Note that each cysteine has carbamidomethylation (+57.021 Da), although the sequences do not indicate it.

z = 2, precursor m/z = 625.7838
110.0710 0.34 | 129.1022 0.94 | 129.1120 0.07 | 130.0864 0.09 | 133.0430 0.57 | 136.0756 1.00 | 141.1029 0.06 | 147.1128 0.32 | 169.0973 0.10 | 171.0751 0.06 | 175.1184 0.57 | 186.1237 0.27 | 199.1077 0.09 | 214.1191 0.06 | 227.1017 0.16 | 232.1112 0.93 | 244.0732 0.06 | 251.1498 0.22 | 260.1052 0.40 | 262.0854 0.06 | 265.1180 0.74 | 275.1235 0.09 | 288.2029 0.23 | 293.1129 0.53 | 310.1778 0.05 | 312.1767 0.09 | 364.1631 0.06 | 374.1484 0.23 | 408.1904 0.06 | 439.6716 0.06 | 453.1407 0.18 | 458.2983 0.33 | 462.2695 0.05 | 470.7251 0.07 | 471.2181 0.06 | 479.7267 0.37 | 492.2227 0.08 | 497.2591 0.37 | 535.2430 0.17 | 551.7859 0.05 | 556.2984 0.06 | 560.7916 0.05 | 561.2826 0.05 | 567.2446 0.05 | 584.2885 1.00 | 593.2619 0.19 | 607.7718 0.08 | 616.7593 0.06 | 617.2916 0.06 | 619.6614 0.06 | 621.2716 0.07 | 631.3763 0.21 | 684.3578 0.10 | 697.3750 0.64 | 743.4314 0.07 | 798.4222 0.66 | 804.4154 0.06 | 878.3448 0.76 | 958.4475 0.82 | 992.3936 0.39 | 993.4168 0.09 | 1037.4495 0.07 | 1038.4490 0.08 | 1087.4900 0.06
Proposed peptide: YECTLSGQHR
Conf.: confident
Other contenders: none in contention
PTMs: only the fixed ones | Theoretical neutral mass: 1249.5510 Da | Mass error: +1.7 ppm | Measured neutral mass: 1249.553 Da | Residues the ladder does not order: G7-Q8
Peak assignments:
H immonium	110.0710
R immonium	129.1120
C(cam) immonium	133.0430
Y immonium	136.0756
y1	175.1184
CT-18 internal	244.0732
CT internal	262.0854
a2	265.1180
b2	293.1129
y2	312.1767
b3	453.1407
y8-18(2+)	470.7251
y8-17(2+)	471.2181
y8(2+)	479.7267
y4	497.2591
y9-18(2+)	535.2430
y5	584.2885
y6	697.3750
y7	798.4222
y8	958.4475
y9	1087.4900

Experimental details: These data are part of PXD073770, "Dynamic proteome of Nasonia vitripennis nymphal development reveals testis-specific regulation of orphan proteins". Sample from Nasonia vitripennis. Proteolysis was carried out with trypsin. Analysis was carried out on Q Exactive HF.